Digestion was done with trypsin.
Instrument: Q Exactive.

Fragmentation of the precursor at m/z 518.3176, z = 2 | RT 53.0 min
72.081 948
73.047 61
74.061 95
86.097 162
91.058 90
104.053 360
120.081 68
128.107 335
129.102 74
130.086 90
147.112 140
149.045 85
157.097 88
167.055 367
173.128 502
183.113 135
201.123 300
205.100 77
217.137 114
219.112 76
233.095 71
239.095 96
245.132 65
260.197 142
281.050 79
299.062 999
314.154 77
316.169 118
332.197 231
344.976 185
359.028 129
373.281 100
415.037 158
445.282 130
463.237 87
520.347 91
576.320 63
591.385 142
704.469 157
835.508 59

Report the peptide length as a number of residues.
Residue count: 9.

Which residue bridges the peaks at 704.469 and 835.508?
That is a gap of 131.039, so it matches methionine (M) (residue mass 131.040).

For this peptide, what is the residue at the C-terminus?
That is lysine (K).

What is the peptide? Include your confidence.
VTMLAFLIK 0.99

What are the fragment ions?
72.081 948 immonium V
73.047 61 ?
74.061 95 immonium T
86.097 162 immonium L/I
91.058 90 ?
104.053 360 immonium M
120.081 68 immonium F
128.107 335 ?
129.102 74 y1-18
130.086 90 y1-17
147.112 140 y1
149.045 85 ?
157.097 88 ?
167.055 367 ?
173.128 502 a2
183.113 135 b2-18
201.123 300 b2
205.100 77 int TM-28
217.137 114 int ML-28
219.112 76 int AF
233.095 71 int TM
239.095 96 ?
245.132 65 int ML
260.197 142 y2
281.050 79 ?
299.062 999 ?
314.154 77 b3-18
316.169 118 int MLA
332.197 231 int LAF
344.976 185 ?
359.028 129 ?
373.281 100 y3
415.037 158 ?
445.282 130 int LAFL
463.237 87 int MLAF
520.347 91 y4
576.320 63 ?
591.385 142 y5
704.469 157 y6
835.508 59 y7

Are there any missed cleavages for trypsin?
It has none.

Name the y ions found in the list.
y1, y2, y3, y4, y5, y6 and y7.